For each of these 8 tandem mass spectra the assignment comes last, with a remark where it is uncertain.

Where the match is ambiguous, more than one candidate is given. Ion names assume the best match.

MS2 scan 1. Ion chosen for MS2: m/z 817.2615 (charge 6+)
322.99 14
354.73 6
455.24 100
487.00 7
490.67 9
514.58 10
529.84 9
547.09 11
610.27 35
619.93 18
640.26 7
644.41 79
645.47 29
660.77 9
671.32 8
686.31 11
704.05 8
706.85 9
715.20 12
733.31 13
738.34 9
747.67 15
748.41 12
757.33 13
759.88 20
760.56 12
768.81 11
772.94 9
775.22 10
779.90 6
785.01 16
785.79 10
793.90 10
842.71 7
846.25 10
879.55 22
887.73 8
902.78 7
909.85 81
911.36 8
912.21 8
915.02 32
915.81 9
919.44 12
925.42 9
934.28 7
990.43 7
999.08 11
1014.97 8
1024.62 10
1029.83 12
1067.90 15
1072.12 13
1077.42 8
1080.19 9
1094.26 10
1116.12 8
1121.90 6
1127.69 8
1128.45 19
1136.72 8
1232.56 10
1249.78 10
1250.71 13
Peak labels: {"455.24": "y7++", "644.41": "y4+", "915.02": "y21+++", "645.47": "y4+ isotope", "759.88": "y12++", "757.33": "b10++", "715.20": "y5+ or b2+", "547.09": "y3+", "925.42": "b4-H2O+", "706.85": "b9++", "1014.97": "y24+++", "887.73": "y14++"}
Leading candidate: (+229.16)-QK(+229.16)NNNGPSNTN(+0.98)GAVANNNNK(+229.16)PQSAQQPQQQQPPAPGNK(+229.16) with an M+1 precursor - 15% or (+229.16)-QK(+229.16)NNNGPSNTNGAVANNNN(+0.98)K(+229.16)PQSAQQPQQQQPPAPGNK(+229.16) with an M+1 precursor - 10% or (+229.16)-QK(+229.16)NNNGPSNTNGAVANNN(+0.98)NK(+229.16)PQSAQQPQQQQPPAPGNK(+229.16) with an M+1 precursor - 10% or (+229.16)-QK(+229.16)NNNGPSNTNGAVANNNNK(+229.16)PQSAQQPQQQQPPAPGNK(+229.16) with an M+2 precursor - 5%

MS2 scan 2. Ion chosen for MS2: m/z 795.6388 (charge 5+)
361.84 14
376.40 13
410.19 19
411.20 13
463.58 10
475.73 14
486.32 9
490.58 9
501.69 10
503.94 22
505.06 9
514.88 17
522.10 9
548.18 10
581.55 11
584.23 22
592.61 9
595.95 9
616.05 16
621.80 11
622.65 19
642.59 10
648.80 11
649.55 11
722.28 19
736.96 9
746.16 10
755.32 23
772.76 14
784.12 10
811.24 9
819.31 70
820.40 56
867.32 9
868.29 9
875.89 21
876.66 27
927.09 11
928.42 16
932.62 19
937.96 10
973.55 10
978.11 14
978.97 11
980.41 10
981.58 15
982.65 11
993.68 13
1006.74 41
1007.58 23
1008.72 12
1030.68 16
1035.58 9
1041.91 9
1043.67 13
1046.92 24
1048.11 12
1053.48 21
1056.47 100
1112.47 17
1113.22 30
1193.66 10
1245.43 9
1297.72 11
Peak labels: {"1056.47": "y17++", "819.31": "y7+", "1006.74": "y16++", "1053.48": "b10+", "932.62": "b15++", "722.28": "y6+", "1112.47": "y18++", "361.84": "y6++", "978.11": "y15++", "993.68": "y23+++", "1035.58": "y9+ or b10-H2O+"}
Leading candidate: EHALLAFTLGVK(+229.16)QLIVGVNK(+229.16)M(+15.99)DSSEPPYSEAR - 90%
Modified residues: a TMT 6/10/11-plex tag on K12, a TMT 6/10/11-plex tag on K20 and oxidation on M21

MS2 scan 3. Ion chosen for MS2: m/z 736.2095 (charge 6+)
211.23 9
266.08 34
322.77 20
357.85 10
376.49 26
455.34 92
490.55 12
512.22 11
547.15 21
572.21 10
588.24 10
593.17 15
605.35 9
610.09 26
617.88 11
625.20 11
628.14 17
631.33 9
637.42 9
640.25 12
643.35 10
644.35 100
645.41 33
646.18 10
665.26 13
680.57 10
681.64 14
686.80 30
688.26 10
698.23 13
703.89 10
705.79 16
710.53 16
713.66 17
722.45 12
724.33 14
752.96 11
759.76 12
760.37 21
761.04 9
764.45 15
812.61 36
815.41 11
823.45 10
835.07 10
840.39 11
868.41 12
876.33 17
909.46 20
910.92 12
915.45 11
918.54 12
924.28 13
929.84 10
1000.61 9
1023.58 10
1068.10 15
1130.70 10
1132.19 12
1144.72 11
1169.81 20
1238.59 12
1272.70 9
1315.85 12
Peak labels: {"644.35": "y4+", "455.34": "y7++", "812.61": "y6+", "645.41": "y4+ isotope", "547.15": "y3+", "909.46": "y7+", "322.77": "y4++", "915.45": "y21+++", "572.21": "b3+"}
Leading candidate: (+229.16)-NNNGPSNTN(+0.98)GAVANNNNK(+229.16)PQSAQQPQQQQPPAPGNK(+229.16) - 20% or (+229.16)-NNN(+0.98)GPSNTNGAVANNNNK(+229.16)PQSAQQPQQQQPPAPGNK(+229.16) - 15% or (+229.16)-NNNGPSNTNGAVANNNN(+0.98)K(+229.16)PQSAQQPQQQQPPAPGNK(+229.16) - 5% or (+229.16)-N(+0.98)NNGPSNTNGAVANNNNK(+229.16)PQSAQQPQQQQPPAPGNK(+229.16) - 5%

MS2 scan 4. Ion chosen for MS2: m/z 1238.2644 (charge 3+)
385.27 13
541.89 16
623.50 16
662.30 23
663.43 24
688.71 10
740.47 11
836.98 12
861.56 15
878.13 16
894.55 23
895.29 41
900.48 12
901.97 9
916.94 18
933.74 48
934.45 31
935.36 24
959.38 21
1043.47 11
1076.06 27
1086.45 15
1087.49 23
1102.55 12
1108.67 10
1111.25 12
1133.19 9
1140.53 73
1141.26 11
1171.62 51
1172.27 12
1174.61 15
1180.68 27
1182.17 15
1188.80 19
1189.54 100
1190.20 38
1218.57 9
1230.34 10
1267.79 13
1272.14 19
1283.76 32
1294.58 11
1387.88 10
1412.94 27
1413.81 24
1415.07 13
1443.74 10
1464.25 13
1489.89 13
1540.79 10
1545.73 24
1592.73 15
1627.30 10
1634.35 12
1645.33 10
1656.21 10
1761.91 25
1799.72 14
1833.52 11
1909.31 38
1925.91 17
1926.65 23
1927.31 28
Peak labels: {"1171.62": "y9+", "933.74": "b6+", "1412.94": "y11+", "1413.81": "y11+ isotope", "894.55": "b14++", "662.30": "b4+", "623.50": "b9++", "1086.45": "b17++", "836.98": "b13++", "1043.47": "y8+ or b7-H2O+", "1141.26": "y18++", "1540.79": "y12+"}
Leading candidate: (+229.16)-ESTDRDQPSEGIQDQQQQLQQQQQQQEVR with an M+1 precursor - 35% or (+229.16)-ESTDRDQPSEGIQDQ(+0.98)QQQLQQQQQQQEVR - 10% or (+229.16)-ESTDRDQPSEGIQDQQQQLQ(+0.98)QQQQQQEVR - 5% or (+229.16)-ESTDRDQPSEGIQDQQQ(+0.98)QLQQQQQQQEVR - 5%

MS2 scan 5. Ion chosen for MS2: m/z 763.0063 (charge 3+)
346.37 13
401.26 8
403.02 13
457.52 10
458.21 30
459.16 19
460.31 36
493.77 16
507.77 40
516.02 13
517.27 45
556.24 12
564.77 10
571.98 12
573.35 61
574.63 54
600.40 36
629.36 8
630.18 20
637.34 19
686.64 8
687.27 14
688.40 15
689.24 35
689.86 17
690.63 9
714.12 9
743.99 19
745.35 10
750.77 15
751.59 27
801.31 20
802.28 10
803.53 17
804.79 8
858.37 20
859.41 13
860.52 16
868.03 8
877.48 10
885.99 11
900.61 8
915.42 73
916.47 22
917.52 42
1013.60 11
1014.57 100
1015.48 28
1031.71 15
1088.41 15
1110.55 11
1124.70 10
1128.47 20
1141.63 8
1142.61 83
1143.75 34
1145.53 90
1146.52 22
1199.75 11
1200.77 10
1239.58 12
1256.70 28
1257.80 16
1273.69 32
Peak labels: {"1014.57": "b12+", "1145.53": "y15+", "1142.61": "b13+", "573.35": "b5+ or y15++", "517.27": "y7+", "917.52": "y12+", "600.40": "b14++", "460.31": "y6+", "689.24": "y9+", "1143.75": "b13+ isotope", "1273.69": "y16+", "1256.70": "b15+", "1015.48": "b12+ isotope", "1146.52": "y15+ isotope", "858.37": "b10+", "801.31": "b9+ or y21++", "630.18": "b6+", "743.99": "y19++", "637.34": "y16++", "803.53": "y10+", "860.52": "y11+", "1257.80": "b15+ isotope", "1088.41": "y14+", "687.27": "b7+ or y17++", "346.37": "y4+", "859.41": "b10+ isotope", "1199.75": "b14+", "885.99": "b21++", "1200.77": "b14+ isotope"}
Leading candidate: (+229.16)-DGGGGGGGGGGVQGGNGGNN(+0.98)GGGGGGGR - 75% or (+229.16)-DGGGGGGGGGGVQGGN(+0.98)GGNNGGGGGGGR - 10% or (+229.16)-DGGGGGGGGGGVQGGNGGN(+0.98)NGGGGGGGR - 10%

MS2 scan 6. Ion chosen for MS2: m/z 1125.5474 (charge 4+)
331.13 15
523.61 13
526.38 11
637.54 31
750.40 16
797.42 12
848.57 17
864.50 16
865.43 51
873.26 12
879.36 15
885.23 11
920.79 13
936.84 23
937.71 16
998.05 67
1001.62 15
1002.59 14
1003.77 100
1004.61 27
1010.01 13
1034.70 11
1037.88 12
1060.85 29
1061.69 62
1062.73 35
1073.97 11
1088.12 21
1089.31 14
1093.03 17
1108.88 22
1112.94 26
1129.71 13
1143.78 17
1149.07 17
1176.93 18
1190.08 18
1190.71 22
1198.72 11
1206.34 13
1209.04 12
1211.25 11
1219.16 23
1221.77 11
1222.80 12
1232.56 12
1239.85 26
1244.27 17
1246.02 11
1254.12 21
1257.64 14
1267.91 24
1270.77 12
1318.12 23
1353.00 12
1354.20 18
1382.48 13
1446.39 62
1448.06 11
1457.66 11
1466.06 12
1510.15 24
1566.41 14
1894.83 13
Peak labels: {"998.05": "b15++", "1446.39": "b22++", "865.43": "y5+", "637.54": "y3+", "1239.85": "b9-H2O+", "1510.15": "b23++", "936.84": "y6+", "1318.12": "b20++", "1254.12": "b19++", "1190.08": "b18++", "848.57": "y5-NH3+", "1244.27": "y19-H2O++", "937.71": "y6+ isotope", "750.40": "y4+", "1001.62": "b7+", "1257.64": "b9+", "1129.71": "b8+", "1382.48": "b21++", "523.61": "y2+", "1037.88": "y7+", "1353.00": "y10+", "1221.77": "y9-NH3+"}
Leading candidate: (+229.16)-TASQQQQQQQQQ(+0.98)HSQQQQQQQQQQNNSTADLNM(+15.99)K(+229.16) - 20% or (+229.16)-TASQQQQQQQQQHSQ(+0.98)QQQQQQQQQNNSTADLNM(+15.99)K(+229.16) - 20% or (+229.16)-TASQQQQQQQQ(+0.98)QHSQQQQQQQQQQNNSTADLNM(+15.99)K(+229.16) - 20% or (+229.16)-TASQQQQQQQ(+0.98)QQHSQQQQQQQQQQNNSTADLNM(+15.99)K(+229.16) - 15%

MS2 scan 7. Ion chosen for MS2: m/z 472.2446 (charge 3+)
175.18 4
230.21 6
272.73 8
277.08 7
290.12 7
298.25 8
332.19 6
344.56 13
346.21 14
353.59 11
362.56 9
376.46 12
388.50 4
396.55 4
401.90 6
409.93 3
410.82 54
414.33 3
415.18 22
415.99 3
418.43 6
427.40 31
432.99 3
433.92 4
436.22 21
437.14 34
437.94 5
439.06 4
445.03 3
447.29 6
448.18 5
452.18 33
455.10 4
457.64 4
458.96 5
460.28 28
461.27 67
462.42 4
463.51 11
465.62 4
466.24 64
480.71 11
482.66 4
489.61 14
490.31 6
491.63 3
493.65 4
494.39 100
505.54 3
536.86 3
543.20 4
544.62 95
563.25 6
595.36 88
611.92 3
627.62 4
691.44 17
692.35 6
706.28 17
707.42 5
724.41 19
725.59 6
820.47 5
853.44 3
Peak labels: {"494.39": "y4+", "544.62": "b3+", "595.36": "y5+", "461.27": "b6++", "466.24": "precursor-H2O+++", "410.82": "b5++", "437.14": "y3+", "415.18": "b2+", "436.22": "y7++", "724.41": "y6+", "691.44": "b4+", "346.21": "b4++", "489.61": "b7++", "362.56": "y6++", "298.25": "y5++", "272.73": "b3++", "290.12": "y2+", "725.59": "y6+ isotope", "692.35": "b4+ isotope", "820.47": "b5+", "175.18": "y1+", "415.99": "b2+ isotope"}
Leading candidate: K(+229.16)GEFETGFDR - 98%
Modified residues: a TMT 6/10/11-plex tag on K1

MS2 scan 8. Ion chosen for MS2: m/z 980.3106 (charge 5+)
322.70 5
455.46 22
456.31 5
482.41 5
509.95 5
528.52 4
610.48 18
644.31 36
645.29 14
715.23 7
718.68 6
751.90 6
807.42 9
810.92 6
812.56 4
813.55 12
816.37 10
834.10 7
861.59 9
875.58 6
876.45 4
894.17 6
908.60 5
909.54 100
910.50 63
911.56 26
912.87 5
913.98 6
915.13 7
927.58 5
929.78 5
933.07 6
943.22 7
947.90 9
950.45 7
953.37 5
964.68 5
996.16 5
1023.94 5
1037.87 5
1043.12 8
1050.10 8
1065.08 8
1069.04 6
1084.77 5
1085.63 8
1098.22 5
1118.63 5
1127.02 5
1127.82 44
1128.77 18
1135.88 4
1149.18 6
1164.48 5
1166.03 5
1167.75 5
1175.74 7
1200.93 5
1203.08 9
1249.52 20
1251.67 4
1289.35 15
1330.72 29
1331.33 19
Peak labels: {"909.54": "y7+", "910.50": "y7+ isotope", "644.31": "y4+", "455.46": "y7++", "1249.52": "y19-NH3++ or y19-H2O++", "645.29": "y4+ isotope", "322.70": "y4++"}
Leading candidate: (+229.16)-QK(+229.16)NNN(+0.98)GPSNTNGAVANNNNK(+229.16)PQSAQQPQQQQPPAPGNK(+229.16) - 25% or (+229.16)-QK(+229.16)NNNGPSNTN(+0.98)GAVANNNNK(+229.16)PQSAQQPQQQQPPAPGNK(+229.16) - 15% or (+229.16)-QK(+229.16)N(+0.98)NNGPSNTNGAVANNNNK(+229.16)PQSAQQPQQQQPPAPGNK(+229.16) - 5% or (+229.16)-QK(+229.16)NN(+0.98)NGPSNTNGAVANNNNK(+229.16)PQSAQQPQQQQPPAPGNK(+229.16) - 5%

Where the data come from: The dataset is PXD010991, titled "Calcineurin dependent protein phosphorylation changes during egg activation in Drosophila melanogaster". The sample was obtained from Drosophila melanogaster. The study examines how the calcium-activated phosphatase calcineurin regulates protein phosphorylation and abundance during egg stimulation in Drosophila. Mature oocytes and activated unfertilized eggs from control females and from females with germline calcineurin perturbation (CanB2 knockdown or constitutively active CnA) were compared by TMT10plex-labelled global proteomics and TiO2-enriched phosphoproteomics. Sample conditions: material: mature oocytes and activated unfertilized eggs (mixed in TMT set); extract: global proteome (high-pH reversed-phase fractions combined); mixed conditions: control and calcineurin-perturbed germline, oocyte and activated egg. Proteins were proteolysed with trypsin. The mass spectrometer used for acquisition was Orbitrap Fusion. Fragment masses are of low resolution, good to about 0.5 m/z.